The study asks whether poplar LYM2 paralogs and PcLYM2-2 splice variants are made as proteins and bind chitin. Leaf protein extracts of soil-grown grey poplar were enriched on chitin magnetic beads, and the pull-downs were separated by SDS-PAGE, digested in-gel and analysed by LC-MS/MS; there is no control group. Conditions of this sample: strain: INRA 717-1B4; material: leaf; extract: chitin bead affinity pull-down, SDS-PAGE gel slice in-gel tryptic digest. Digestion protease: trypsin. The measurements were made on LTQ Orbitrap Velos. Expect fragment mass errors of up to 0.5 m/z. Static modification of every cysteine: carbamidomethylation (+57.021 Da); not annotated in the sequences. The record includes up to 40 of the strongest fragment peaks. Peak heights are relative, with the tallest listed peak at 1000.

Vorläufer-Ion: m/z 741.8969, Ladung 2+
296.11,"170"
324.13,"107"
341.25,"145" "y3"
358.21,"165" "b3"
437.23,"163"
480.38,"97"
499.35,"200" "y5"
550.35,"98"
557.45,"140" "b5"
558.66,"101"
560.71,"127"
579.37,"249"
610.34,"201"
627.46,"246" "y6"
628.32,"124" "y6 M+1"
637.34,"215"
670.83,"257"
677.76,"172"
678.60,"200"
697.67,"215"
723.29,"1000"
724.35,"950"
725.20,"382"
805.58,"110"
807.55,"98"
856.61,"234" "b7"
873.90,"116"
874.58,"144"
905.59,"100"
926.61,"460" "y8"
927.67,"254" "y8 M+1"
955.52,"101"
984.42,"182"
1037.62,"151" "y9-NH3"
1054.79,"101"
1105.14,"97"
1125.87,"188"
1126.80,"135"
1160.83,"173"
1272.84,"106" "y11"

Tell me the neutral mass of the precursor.
Take the m/z, subtract 1.00728, multiply what remains by 2, and you get 1481.779 Da.

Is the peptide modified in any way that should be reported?
No reportable modification.

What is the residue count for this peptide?
Its length is 13 residues.

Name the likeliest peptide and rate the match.
PIFAQWIQSAHGK (0.99)

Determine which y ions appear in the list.
y3, y5, y6, y8 and y11.

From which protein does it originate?
Photosystem I P700 chlorophyll a apoprotein A2 (psaB, A4GYQ9, Populus trichocarpa), residues 457 to 469 (not unique: other genes encoding it, 2).